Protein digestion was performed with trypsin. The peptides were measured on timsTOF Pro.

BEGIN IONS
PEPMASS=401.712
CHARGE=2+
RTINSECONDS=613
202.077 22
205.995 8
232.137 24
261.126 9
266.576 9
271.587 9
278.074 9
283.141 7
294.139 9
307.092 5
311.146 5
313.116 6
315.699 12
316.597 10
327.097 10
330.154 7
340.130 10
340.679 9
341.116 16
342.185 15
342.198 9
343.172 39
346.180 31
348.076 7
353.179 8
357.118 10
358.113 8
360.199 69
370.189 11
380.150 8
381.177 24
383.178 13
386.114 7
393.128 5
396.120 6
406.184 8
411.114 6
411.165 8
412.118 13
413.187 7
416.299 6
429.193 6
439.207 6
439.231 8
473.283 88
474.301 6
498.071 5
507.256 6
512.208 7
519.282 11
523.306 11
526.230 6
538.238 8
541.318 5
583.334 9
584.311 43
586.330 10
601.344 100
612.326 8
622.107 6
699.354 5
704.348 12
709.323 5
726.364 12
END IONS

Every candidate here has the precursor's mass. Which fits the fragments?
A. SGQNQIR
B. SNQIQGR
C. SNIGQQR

The answer is SNQIQGR, option B.

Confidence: 99%
Ions assigned: 601.34: y5; 473.28: y4; 360.20: y3; 584.31: y5-NH3; 343.17: y3-NH3; 232.14: y2; 313.12: b3-NH3